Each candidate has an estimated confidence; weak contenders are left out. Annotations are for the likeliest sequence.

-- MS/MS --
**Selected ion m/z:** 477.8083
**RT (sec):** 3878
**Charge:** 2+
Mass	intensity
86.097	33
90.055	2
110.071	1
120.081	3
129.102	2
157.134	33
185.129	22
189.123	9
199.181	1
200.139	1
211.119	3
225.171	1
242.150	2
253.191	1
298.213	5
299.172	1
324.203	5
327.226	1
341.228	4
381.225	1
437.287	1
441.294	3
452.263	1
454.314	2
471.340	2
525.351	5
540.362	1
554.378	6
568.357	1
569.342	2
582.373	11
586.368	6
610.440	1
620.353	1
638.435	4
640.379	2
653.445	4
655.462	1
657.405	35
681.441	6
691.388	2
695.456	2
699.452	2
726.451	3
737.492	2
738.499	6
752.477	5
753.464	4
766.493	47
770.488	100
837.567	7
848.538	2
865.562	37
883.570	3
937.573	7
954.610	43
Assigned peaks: y1 at 90.06, y2 at 189.12, y5 at 586.37, y6 at 657.41, y7 at 770.49, y8 at 883.57, b2 at 185.13, b3 at 298.21, b5 at 525.35, b6 at 638.44, b7 at 766.49, b8 at 865.56, y3-18 at 299.17, y5-17 at 569.34, y6-17 at 640.38, y7-17 at 753.46, b8-17 at 848.54, a2 at 157.13, a6 at 610.44, a7 at 738.50, a8 at 837.57, precursor at 954.61, internal LQ at 242.15, internal LAR at 341.23, internal LLAR at 454.31, immonium L/I at 86.10
Peptide: ALLARLQVA
How sure: high
Monoisotopic mass: 953.6022 Da
Intensity explained: 84%
Source protein: Tumor necrosis factor receptor superfamily member 11A (TNFRSF11A, Q9Y6Q6)
Protein positions: 19-27
Species: Homo sapiens
Neutral mass: 953.602 Da
Order taken from the database: none

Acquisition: The sample was sourced from Homo sapiens. Recorded for this sample: run type: fraction series; strain: SK-N-MC expressing HLA-A*02:01; material: cells; health: Ewing sarcoma; treatment: untreated; extract: HLA class I peptides (bb7.2 immunoprecipitation); fraction: 3. Note that the peptides were measured with no protease digestion. Acquired on Orbitrap Fusion.